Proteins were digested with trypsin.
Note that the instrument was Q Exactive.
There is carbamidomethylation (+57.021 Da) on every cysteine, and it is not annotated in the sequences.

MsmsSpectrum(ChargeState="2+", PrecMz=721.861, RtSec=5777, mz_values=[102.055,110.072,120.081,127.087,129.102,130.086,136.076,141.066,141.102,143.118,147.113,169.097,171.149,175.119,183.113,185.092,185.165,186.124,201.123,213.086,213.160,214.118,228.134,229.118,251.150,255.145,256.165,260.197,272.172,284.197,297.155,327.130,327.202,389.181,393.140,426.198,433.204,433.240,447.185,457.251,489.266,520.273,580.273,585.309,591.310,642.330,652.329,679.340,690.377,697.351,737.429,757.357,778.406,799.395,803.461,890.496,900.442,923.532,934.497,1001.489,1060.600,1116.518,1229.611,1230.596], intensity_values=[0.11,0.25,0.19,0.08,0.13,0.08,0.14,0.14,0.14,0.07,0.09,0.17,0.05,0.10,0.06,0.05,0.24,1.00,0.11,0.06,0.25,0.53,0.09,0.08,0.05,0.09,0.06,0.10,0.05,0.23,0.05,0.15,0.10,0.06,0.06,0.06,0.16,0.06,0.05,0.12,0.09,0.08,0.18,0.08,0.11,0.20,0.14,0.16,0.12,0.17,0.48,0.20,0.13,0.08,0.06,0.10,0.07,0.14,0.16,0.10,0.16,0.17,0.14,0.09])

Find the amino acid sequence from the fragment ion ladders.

The uncharged mass of the precursor at m/z 721.861 (2+) is 1441.707 Da.

y ions in order from the C-terminus, measured from water plus a proton (19.018):
y1 147.113: +128.095 = K
y2 260.197: +113.084 = L/I
y4 489.266: +229.069 = perhaps D + N (order unknown)
y5 652.329: +163.063 = Y
y6 799.395: +147.066 = F
y7 900.442: +101.047 = T
y8 1001.489: +101.047 = T
y9 1116.518: +115.029 = D
y10 1229.611: +113.093 = L/I
Interval from the last y ion to the full peptide (MH+): 213.10 = perhaps G + R, or N + V (order unknown)

Series: b; read from: N-terminus; start: a proton (1.007):
b2 214.118: +213.111 = perhaps G + R, or N + V (order unknown)
b3 327.202: +113.084 = L/I

What the steps support is (213.111 Da)LDTTFY(229.069 Da)LK; they leave the rest open. L is written for L/I.

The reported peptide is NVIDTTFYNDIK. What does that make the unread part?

NV weighs 213.111, for the gap of 213.111.
ND weighs 229.070, for the gap of 229.069.
The peptide's calculated mass is 1441.709 Da.

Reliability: near certain
Matched peaks:
| m/z | ion |
|---|---|
| 120.081 | Imm-F |
| 129.102 | y1-H2O |
| 130.086 | y1-NH3 |
| 136.076 | Imm-Y |
| 147.113 | y1 |
| 186.124 | a2 |
| 214.118 | b2 |
| 260.197 | y2 |
| 327.202 | b3 |
| 393.140 | int(YND) |
| 489.266 | y4 |
| 652.329 | y5 |
| 799.395 | y6 |
| 900.442 | y7 |
| 1001.489 | y8 |
| 1116.518 | y9 |
| 1229.611 | y10 |